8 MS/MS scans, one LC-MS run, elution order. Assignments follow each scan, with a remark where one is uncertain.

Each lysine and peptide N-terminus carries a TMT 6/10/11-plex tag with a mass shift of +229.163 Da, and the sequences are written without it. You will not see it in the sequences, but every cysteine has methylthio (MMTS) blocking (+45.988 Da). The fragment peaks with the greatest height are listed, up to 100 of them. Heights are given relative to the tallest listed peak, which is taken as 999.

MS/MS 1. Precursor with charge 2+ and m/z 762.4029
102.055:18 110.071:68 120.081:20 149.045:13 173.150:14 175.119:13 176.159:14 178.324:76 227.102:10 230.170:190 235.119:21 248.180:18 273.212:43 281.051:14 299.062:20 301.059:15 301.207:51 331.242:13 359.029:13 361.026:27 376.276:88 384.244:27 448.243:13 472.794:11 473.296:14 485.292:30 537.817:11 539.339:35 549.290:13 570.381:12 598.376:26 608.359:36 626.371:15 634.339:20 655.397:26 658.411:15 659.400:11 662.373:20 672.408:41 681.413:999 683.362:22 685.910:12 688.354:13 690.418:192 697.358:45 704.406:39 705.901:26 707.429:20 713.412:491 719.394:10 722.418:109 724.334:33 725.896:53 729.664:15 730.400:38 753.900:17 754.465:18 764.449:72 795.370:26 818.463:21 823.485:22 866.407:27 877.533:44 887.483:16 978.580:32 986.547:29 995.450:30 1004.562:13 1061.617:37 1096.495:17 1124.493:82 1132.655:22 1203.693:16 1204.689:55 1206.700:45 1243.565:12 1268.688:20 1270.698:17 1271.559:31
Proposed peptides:
* AM(ox)TLGVS(ph)YK, firm, 99%
Ion assignments:
376.276: y(1)
539.339: y(2)
301.207: b(1)
448.243: b(2)
549.290: b(3)
662.373: b(4)
719.394: b(5)
818.463: b(6)
608.359: y(3)-H3PO4
707.429: y(4)-H3PO4
764.449: y(5)-H3PO4
877.533: y(6)-H3PO4
978.580: y(7)-H3PO4
384.244: b(2)-CH4SO
485.292: b(3)-CH4SO
598.376: b(4)-CH4SO
655.397: b(5)-CH4SO
754.465: b(6)-CH4SO
887.483: b(7)-H3PO4
273.212: a(1)
713.412: precursor-H3PO4(2+)
730.400: precursor-CH4SO(2+)
230.170: cleaved tag

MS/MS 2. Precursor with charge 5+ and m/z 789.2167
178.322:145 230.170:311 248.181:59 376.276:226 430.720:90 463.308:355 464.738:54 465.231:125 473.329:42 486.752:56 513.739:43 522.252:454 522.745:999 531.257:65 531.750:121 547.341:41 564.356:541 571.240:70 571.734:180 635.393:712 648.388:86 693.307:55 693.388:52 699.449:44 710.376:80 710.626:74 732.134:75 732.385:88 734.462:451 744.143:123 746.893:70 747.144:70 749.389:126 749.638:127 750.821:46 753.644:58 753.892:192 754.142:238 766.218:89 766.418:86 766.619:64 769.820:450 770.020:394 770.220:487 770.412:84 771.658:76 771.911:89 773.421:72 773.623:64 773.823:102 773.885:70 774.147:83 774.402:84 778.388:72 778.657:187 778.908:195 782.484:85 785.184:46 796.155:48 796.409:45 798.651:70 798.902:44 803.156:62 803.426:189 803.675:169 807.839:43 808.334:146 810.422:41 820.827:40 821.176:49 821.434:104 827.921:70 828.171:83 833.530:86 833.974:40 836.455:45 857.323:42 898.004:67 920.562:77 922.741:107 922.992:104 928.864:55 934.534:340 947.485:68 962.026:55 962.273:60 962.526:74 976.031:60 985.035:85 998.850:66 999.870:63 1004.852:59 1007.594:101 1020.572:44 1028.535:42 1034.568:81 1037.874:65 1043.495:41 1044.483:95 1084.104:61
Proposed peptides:
* ES(ph)RQESDPEDDDVKKPALQSSVVATSK, tentative, 55%
* ESRQES(ph)DPEDDDVKKPALQSSVVATSK, tentative, 45%
Ion assignments, taking the likeliest candidate:
376.276: y(1)
463.308: y(2)
564.356: y(3)
635.393: y(4)
734.462: y(5)
833.530: y(6)
920.562: y(7)
1007.594: y(8)
744.143: y(15)(3+)
782.484: y(16)(3+)
820.827: y(17)(3+)
934.534: y(20)(3+)
571.240: b(7)(2+)
464.738: b(6)-H3PO4(2+)
1043.495: b(7)-H3PO4
522.252: b(7)-H3PO4(2+)
807.839: b(12)-H3PO4(2+)
230.170: cleaved tag

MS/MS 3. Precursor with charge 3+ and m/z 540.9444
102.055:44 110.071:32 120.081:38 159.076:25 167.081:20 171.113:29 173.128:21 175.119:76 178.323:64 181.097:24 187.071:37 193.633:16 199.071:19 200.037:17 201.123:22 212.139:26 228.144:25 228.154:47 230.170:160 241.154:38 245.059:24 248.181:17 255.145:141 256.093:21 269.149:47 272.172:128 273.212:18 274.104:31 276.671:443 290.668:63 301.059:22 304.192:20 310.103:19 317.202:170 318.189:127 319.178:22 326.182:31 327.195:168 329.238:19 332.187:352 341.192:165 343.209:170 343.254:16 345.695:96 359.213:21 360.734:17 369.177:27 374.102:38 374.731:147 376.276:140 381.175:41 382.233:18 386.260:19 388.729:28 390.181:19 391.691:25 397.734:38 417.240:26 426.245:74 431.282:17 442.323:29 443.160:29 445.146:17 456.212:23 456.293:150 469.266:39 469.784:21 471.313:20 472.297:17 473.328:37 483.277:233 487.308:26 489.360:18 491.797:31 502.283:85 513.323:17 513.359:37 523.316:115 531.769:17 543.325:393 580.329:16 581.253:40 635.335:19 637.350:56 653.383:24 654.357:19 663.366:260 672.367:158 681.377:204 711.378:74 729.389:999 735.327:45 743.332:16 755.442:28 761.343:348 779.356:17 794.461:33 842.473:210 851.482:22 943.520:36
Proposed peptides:
* SPS(ph)PTLGESLAPR, firm, 98%
Ion assignments:
175.119: y(1)
272.172: y(2)
343.209: y(3)
456.293: y(4)
543.325: y(5)
672.367: y(6)
729.389: y(7)
842.473: y(8)
943.520: y(9)
317.202: b(1)
581.253: b(3)
779.356: b(5)
255.145: y(2)-NH3
326.182: y(3)-NH3
654.357: y(6)-H2O
711.378: y(7)-H2O
483.277: b(3)-H3PO4
580.329: b(4)-H3PO4
681.377: b(5)-H3PO4
761.343: b(5)-H2O
794.461: b(6)-H3PO4
851.482: b(7)-H3PO4
386.260: a(2)
159.076: int. GE-CO
171.113: int. LG
173.128: int. SL-CO
187.071: int. GE
201.123: int. SL
256.093: int. GES-H2O
274.104: int. GES
102.055: Imm-E
230.170: cleaved tag

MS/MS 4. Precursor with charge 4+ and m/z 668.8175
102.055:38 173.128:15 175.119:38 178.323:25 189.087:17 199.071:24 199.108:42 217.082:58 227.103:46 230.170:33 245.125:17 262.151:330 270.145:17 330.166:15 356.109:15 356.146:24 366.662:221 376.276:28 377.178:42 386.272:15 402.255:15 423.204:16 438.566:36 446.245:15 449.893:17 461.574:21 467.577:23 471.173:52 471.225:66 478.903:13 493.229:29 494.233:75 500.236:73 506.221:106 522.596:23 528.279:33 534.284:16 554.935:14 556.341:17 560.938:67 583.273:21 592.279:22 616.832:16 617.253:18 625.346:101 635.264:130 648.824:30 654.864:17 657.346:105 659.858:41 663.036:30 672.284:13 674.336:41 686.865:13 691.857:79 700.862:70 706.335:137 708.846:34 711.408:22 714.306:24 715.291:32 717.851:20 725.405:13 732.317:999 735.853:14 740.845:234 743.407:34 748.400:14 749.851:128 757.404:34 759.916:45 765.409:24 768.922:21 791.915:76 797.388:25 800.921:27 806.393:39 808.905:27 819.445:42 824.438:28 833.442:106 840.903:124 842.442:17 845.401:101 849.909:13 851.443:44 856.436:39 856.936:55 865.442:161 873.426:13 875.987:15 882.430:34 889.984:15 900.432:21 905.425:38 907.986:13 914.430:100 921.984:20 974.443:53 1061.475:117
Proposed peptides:
* RM(ox)S(ph)REPTLDSISELPEEDSR, good, 90%
* RM(ox)SREPT(ph)LDSISELPEEDSR, speculative, 5%
Ion assignments, taking the likeliest candidate:
175.119: y(1)
262.151: y(2)
377.178: y(3)
506.221: y(4)
635.264: y(5)
732.317: y(6)
366.662: y(6)(2+)
845.401: y(7)
423.204: y(7)(2+)
974.443: y(8)
1061.475: y(9)
386.272: b(1)
493.229: b(5)(2+)
592.279: b(7)(2+)
648.824: b(8)(2+)
706.335: b(9)(2+)
471.225: b(9)(3+)
749.851: b(10)(2+)
500.236: b(10)(3+)
806.393: b(11)(2+)
849.909: b(12)(2+)
914.430: b(13)(2+)
245.125: y(2)-NH3
617.253: y(5)-H2O
714.306: y(6)-H2O
715.291: y(6)-NH3
583.273: b(7)-H2O(2+)
657.346: b(9)-H3PO4(2+)
700.862: b(10)-H3PO4(2+)
740.845: b(10)-H2O(2+)
757.404: b(11)-H3PO4(2+)
797.388: b(11)-H2O(2+)
800.921: b(12)-H3PO4(2+)
840.903: b(12)-H2O(2+)
865.442: b(13)-H3PO4(2+)
905.425: b(13)-H2O(2+)
921.984: b(14)-H3PO4(2+)
189.087: int. SE-CO
199.071: int. SE-H2O
199.108: int. PT
217.082: int. SE
227.103: int. EP
330.166: int. TLD
356.146: int. PEE
471.173: int. PEED
102.055: Imm-E
230.170: cleaved tag

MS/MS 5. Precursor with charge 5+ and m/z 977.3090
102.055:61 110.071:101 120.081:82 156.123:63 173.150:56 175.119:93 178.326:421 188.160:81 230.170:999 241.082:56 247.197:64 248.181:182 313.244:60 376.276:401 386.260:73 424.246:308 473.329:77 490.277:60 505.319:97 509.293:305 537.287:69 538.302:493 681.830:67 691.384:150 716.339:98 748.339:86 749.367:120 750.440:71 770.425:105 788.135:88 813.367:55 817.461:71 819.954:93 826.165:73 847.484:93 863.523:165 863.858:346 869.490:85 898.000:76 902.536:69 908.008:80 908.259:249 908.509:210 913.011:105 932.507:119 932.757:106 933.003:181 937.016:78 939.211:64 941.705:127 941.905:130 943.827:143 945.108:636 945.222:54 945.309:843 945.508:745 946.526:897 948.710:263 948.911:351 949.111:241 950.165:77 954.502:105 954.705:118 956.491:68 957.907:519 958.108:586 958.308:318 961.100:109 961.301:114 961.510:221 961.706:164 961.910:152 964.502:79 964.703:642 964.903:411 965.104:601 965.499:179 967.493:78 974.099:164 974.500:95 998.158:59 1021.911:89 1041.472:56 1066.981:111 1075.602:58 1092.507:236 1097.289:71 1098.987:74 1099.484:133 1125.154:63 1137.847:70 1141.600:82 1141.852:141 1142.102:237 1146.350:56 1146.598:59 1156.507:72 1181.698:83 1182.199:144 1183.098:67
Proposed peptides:
* GSYM(ox)EVEDNRS(ph)QVETEDLILKPGVVHVIDIDRGEEK, fair, 80%
* GSYM(ox)EVEDNRSQVET(ph)EDLILKPGVVHVIDIDRGEEK, speculative, 5%
Ion assignments, taking the likeliest candidate:
376.276: y(1)
505.319: y(2)
691.384: y(4)
847.484: y(5)
424.246: y(5)(2+)
1075.602: y(7)
538.302: y(7)(2+)
770.425: y(11)(2+)
819.954: y(12)(2+)
869.490: y(13)(2+)
898.000: y(14)(2+)
946.526: y(15)(2+)
1125.154: y(16)(2+)
750.440: y(16)(3+)
1181.698: y(17)(2+)
788.135: y(17)(3+)
863.523: y(19)(3+)
1097.289: y(25)(3+)
537.287: b(3)
813.367: b(5)
1041.472: b(7)
1156.507: b(8)
749.367: b(5)-CH4SO
1092.507: b(8)-CH4SO
748.339: b(11)-H3PO4(2+)
1098.987: b(17)-H3PO4(2+)
509.293: a(3)
964.502: precursor-CH4SO(5+)
490.277: int. PGVVH
102.055: Imm-E
110.071: Imm-H
230.170: cleaved tag
863.858: y(19)(3+) iso1
1099.484: b(17)-H3PO4(2+) iso1
1182.199: y(17)(2+) iso1

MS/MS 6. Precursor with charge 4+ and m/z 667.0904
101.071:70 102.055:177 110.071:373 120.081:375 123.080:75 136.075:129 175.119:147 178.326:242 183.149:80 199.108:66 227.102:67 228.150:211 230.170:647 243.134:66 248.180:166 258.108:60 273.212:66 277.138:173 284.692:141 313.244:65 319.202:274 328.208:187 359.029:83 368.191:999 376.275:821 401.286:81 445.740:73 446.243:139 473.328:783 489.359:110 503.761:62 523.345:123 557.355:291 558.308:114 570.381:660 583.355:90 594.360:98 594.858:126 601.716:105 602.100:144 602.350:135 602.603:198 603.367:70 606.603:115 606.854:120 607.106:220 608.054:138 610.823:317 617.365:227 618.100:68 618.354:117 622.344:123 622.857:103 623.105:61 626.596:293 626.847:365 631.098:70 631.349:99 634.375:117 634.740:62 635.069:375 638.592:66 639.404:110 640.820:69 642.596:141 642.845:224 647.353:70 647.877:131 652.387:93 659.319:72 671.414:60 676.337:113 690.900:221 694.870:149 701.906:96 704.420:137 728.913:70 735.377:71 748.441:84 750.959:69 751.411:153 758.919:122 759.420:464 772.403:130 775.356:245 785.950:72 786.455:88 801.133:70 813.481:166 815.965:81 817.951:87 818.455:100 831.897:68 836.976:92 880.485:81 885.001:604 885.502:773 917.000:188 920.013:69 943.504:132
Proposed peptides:
* RS(ph)LS(ph)PTYIELM(ox)RPVSELIR, good, 95%
Ion assignments:
175.119: y(1)
401.286: y(3)
617.365: y(5)
813.481: y(7)
817.951: y(13)(2+)
917.000: y(15)(2+)
277.138: b(2)(2+)
785.950: y(13)-CH4SO(2+)
885.001: y(15)-CH4SO(2+)
228.150: b(2)-H3PO4(2+)
284.692: b(3)-H3PO4(2+)
735.377: b(4)-H3PO4
368.191: b(4)-H3PO4(2+)
642.596: precursor-H3PO4(4+)
102.055: Imm-E
136.075: Imm-Y
230.170: cleaved tag
642.845: precursor-H3PO4(4+) iso1
786.455: y(13)-CH4SO(2+) iso1
818.455: y(13)(2+) iso1
885.502: y(15)-CH4SO(2+) iso1

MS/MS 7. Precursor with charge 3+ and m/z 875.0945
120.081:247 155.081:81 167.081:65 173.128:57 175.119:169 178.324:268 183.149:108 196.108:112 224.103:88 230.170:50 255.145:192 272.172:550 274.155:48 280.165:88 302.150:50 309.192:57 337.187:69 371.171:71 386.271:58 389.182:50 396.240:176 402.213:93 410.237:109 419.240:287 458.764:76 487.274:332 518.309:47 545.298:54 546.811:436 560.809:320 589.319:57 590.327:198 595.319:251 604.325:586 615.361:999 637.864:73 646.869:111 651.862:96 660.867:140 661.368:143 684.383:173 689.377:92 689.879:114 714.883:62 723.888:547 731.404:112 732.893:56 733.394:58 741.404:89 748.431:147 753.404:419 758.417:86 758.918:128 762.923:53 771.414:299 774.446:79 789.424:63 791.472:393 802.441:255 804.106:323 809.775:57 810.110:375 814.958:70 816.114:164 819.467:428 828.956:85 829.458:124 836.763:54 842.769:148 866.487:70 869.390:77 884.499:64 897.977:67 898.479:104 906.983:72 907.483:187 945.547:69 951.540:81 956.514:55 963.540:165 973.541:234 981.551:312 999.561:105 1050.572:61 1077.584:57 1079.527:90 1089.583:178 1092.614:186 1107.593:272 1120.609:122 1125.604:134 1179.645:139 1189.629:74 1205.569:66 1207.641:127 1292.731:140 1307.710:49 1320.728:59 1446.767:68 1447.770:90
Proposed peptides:
* RTFGGAPGFSLGS(ph)PLSS(ph)PVFPR, good, 95%
Ion assignments:
175.119: y(1)
272.172: y(2)
419.240: y(3)
518.309: y(4)
615.361: y(5)
869.390: y(7)
1079.527: y(9)
386.271: b(1)
748.431: b(5)
819.467: b(6)
410.237: b(6)(2+)
458.764: b(7)(2+)
973.541: b(8)
487.274: b(8)(2+)
1120.609: b(9)
560.809: b(9)(2+)
1207.641: b(10)
604.325: b(10)(2+)
1320.728: b(11)
660.867: b(11)(2+)
689.377: b(12)(2+)
255.145: y(2)-NH3
402.213: y(3)-NH3
684.383: y(6)-H3PO4
771.414: y(7)-H3PO4
884.499: y(8)-H3PO4
981.551: y(9)-H3PO4
1205.569: y(11)-H3PO4
731.404: b(5)-NH3
802.441: b(6)-NH3
956.514: b(8)-NH3
1189.629: b(10)-H2O
595.319: b(10)-H2O(2+)
651.862: b(11)-H2O(2+)
1446.767: b(13)-H3PO4
723.888: b(13)-H3PO4(2+)
828.956: b(15)-H3PO4(2+)
791.472: a(6)
945.547: a(8)
1092.614: a(9)
1179.645: a(10)
1292.731: a(11)
155.081: int. PG
302.150: int. PGF
389.182: int. PGFS
120.081: Imm-F
230.170: cleaved tag
661.368: b(11)(2+) iso1
689.879: b(12)(2+) iso1
829.458: b(15)-H3PO4(2+) iso1
1447.770: b(13)-H3PO4 iso1

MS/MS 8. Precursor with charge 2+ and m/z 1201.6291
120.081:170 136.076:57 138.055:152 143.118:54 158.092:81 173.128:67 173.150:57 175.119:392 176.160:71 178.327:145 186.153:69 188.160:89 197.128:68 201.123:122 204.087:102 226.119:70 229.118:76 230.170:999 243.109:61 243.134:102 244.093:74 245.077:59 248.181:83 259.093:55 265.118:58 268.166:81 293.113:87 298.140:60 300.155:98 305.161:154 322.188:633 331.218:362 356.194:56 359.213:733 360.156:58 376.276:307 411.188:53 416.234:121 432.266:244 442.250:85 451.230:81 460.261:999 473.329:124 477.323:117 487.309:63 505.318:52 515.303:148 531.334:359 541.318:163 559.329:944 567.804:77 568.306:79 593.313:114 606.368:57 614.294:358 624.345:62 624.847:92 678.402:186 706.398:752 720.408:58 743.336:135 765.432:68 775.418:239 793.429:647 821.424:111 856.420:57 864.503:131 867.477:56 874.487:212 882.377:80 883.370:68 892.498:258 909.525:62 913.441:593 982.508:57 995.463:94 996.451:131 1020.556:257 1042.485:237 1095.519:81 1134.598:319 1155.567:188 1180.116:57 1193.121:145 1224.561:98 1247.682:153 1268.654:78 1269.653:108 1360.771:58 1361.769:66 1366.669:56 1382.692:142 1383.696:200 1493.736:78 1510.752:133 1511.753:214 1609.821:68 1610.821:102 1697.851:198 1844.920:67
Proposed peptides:
* ETVFSVQNLIEGLEYEFR, firm, 99%
Ion assignments:
175.119: y(1)
322.188: y(2)
451.230: y(3)
614.294: y(4)
743.336: y(5)
856.420: y(6)
913.441: y(7)
1042.485: y(8)
1155.567: y(9)
1268.654: y(10)
1382.692: y(11)
1510.752: y(12)
1609.821: y(13)
359.213: b(1)
460.261: b(2)
559.329: b(3)
706.398: b(4)
793.429: b(5)
892.498: b(6)
1020.556: b(7)
1134.598: b(8)
1247.682: b(9)
1360.771: b(10)
158.092: y(1)-NH3
305.161: y(2)-NH3
1493.736: y(12)-NH3
442.250: b(2)-H2O
541.318: b(3)-H2O
775.418: b(5)-H2O
874.487: b(6)-H2O
331.218: a(1)
432.266: a(2)
531.334: a(3)
678.402: a(4)
765.432: a(5)
864.503: a(6)
1193.121: precursor-NH3(2+)
173.128: int. TV-CO
201.123: int. TV
243.109: int. QN
243.134: int. IE
265.118: int. EY-CO
293.113: int. EY
300.155: int. IEG
356.194: int. QNL
120.081: Imm-F
136.076: Imm-Y
230.170: cleaved tag
1269.653: y(10) iso1
1361.769: b(10) iso1
1383.696: y(11) iso1
1511.753: y(12) iso1
1610.821: y(13) iso1

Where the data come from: The analysed material came from Mus musculus. Sample conditions: strain: C57BL/6J; material: quadriceps muscle; extract: TiO2 phosphopeptide enrichment (acetyl-lysine flow-through); sex: male; mixed groups: young, aged, aged + Corylin, pooled reference. Proteolytic enzyme: trypsin. Instrument used: Orbitrap Fusion Lumos.